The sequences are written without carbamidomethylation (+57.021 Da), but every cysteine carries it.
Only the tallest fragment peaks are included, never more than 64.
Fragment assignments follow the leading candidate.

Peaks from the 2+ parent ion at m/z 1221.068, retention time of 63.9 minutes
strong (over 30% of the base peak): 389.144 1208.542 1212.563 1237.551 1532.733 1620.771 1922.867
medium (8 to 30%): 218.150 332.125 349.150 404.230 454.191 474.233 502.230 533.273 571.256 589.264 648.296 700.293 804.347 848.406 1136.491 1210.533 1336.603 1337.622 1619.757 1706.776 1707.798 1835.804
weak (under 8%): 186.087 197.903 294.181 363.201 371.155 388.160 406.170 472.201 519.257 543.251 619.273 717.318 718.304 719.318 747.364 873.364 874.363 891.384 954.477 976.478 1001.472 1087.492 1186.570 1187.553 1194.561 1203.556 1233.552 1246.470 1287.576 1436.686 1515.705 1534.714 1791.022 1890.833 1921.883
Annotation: 218.15: y2 | 404.23: y3 | 533.27: y4 | 648.30: y5 | 747.36: y6 | 848.41: y7 | 976.48: y8 | 1136.49: y9 | 1237.55: y10 | 1336.60: y11 | 1532.73: y13 | 1619.76: y14 | 1706.78: y15 | 1922.87: y17 | 186.09: b2 | 349.15: b3 | 406.17: b4 | 519.26: b5 | 1515.71: y13-NH3 | 332.13: b3-NH3 | 388.16: b4-H2O | 389.14: b4-NH3 | 502.23: b5-NH3 | 589.26: b6-NH3 | 717.32: b7-H2O | 718.30: b7-NH3 | 804.35: b8-H2O | 891.38: b9-H2O | 1087.49: b11-H2O | 1186.57: b12-H2O | 1187.55: b12-NH3 | 1890.83: b18-H2O | 1212.56: precursor-NH3²⁺ | 1620.77: y14 isotope
Sequences that fit:
* QGYGLSESSPVVTCQTVDEWAK (very strong)
Molecular formula: C105H161N27O38S
Monoisotopic mass: 2440.1217 Da
Intensity explained: 67%
Bonds covered: 17 of 21
Source protein: Phenylacetyl-CoA ligase (SMACR_04571, A0A8S9A748)
Residues: 338-359
Taxon: Sordaria macrospora
Measured neutral mass: 2440.121 Da

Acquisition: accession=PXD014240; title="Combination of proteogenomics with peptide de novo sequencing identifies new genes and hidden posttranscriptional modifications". Sample: Sordaria macrospora. Conditions of this sample: strain: R19027 (wild type); genotype: wild type; genome: PRJNA391581; material: mycelium; time: 7 days; medium: BMM liquid medium; method: trypsin digestion, pH 8. For digestion, trypsin was used.